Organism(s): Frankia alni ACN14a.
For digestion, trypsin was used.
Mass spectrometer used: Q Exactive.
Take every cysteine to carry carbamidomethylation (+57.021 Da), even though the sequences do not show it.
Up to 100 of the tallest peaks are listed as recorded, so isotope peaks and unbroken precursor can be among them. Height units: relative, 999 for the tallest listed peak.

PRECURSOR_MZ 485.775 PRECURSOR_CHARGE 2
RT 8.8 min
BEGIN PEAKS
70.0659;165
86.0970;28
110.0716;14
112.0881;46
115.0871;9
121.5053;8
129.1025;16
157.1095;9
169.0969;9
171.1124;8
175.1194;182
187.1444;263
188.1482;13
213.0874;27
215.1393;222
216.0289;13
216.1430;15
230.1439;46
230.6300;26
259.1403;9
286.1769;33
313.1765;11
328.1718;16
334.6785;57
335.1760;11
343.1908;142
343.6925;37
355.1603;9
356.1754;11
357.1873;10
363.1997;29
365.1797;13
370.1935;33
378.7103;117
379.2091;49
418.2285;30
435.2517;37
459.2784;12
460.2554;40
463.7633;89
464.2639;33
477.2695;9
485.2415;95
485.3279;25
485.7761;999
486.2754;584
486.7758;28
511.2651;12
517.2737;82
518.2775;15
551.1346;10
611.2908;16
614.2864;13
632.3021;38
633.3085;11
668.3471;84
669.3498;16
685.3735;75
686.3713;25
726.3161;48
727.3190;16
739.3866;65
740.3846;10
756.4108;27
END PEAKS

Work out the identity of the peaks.
imm. P at 70.07; imm. L/I at 86.10; imm. R-NH3 at 112.09; y1-H2O at 157.11; internal AP at 169.10; y1 at 175.12; a2 at 187.14; a2 isotope at 188.15; b2 at 215.14; b2 isotope at 216.14; b3 at 286.18; y5-NH3++ at 334.68; y5++ at 343.19; y5++ isotope at 343.69; internal PEQ at 355.16; y6-NH3++ at 370.19; y6++ at 378.71; y6++ isotope at 379.21; y7++ at 435.25; y3 at 459.28; precursor++ at 485.78; precursor++ isotope at 486.28; precursor++ 2nd isotope at 486.78; internal PEQR at 511.27; y5-NH3 at 668.35; y5-NH3 isotope at 669.35; y5 at 685.37; y5 isotope at 686.37; y6-NH3 at 739.39; y6-NH3 isotope at 740.38; y6 at 756.41

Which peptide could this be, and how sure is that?
TLAPEQRR
Estimated probability: 0.98
Probable co-eluting peptide: GNRPADDPDGPSTR [z=3] - b3 at 328.17; y3 at 363.20; y4 at 460.26; y5 at 517.27; b6 at 611.29; y6 at 632.30; b7 at 726.32